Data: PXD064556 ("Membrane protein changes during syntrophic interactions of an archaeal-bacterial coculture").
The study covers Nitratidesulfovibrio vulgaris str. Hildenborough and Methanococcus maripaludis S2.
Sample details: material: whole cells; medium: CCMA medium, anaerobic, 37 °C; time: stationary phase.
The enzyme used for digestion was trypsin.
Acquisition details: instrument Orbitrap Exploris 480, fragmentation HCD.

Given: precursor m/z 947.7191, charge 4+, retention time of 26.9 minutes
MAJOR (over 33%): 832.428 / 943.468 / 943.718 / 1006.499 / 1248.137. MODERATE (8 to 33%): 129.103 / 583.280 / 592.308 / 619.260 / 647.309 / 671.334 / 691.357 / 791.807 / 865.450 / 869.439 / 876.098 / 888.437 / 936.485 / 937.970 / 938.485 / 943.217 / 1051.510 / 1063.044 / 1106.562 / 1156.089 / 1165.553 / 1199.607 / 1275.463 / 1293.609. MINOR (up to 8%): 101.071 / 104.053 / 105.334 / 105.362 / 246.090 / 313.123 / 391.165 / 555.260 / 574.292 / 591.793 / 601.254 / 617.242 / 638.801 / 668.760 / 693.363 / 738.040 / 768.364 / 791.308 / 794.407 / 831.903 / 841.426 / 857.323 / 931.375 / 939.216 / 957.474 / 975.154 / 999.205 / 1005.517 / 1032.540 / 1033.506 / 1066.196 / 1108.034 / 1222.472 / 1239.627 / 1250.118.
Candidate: KSQTFTTAADNQPSVSIHVLQGERPMASDNMTLGR, probability 0.99
Modifications: none; Elemental formula: C158H259N49O55S2; Theoretical neutral mass: 3786.8418 Da; Precursor mass error: +1.5 ppm; Bond coverage: 17 of 34; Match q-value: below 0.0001; From protein: Chaperone protein DnaK (dnaK, Q72DW8); Residues the ladder does not order: K1-F5, S14-V15, Q21-G22, E23-D29, N30-R35
Peaks accounted for: [(1248.137, "y23^2"), (943.718, "parent-NH3^4 isotope"), (832.428, "y23^3"), (943.468, "parent-NH3^4"), (1006.499, "y18^2"), (1106.562, "y20^2"), (888.437, "y16^2"), (647.309, "b12^2"), (1293.609, "b12"), (937.970, "y17^2"), (1051.510, "b10"), (1199.607, "y22^2"), (936.485, "b9"), (865.450, "b8"), (671.334, "y18^3"), (592.308, "b5"), (1156.089, "b22^2"), (691.357, "y6"), (1063.044, "y19^2"), (1165.553, "b11"), (943.217, "parent-H2O^4"), (583.280, "b11^2"), (794.407, "b7"), (693.363, "b6"), (104.053, "immonium M"), (574.292, "b5-H2O"), (1239.627, "y23-NH3^2"), (831.903, "y15^2"), (1033.506, "b10-H2O"), (738.040, "y20^3"), (957.474, "b18^2"), (101.071, "immonium Q"), (1066.196, "y30^3"), (638.801, "b12-NH3^2"), (975.154, "y27^3"), (246.090, "internal-NM")]